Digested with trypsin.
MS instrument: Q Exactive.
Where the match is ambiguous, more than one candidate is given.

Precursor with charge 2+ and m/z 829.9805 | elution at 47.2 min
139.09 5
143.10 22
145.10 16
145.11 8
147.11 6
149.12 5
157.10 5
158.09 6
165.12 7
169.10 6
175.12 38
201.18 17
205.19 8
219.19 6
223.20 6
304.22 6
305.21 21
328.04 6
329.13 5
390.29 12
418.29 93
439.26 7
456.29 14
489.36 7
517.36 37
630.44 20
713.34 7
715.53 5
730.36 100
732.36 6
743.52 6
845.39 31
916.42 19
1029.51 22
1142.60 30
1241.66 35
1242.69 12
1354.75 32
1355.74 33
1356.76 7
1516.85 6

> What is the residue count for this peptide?
The peptide is 12 residues long.

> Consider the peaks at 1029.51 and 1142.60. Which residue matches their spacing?
Delta = 113.09; match: leucine or isoleucine (L/I) (residue mass 113.08).

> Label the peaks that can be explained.
175.12: y1; 456.29: y4; 730.36: y6; 845.39: y7; 916.42: y8; 1029.51: y9; 1142.60: y10; 1241.66: y11; 418.29: b1; 517.36: b2; 630.44: b3; 743.52: b4; 158.09: y1-NH3; 439.26: y4-NH3; 713.34: y6-NH3; 1354.75: b10-NH3; 390.29: a1; 489.36: a2; 169.10: internal PA; 329.13: internal C[Carbamidomethyl]PA; 305.21: intact tag; 1355.74: b10-NH3 isotope

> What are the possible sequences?
* [iTRAQ8plex]-LVILAN[Deamidated]NC[Carbamidomethyl]PALR (confidence 99%)

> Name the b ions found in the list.
b1, b2, b3 and b4.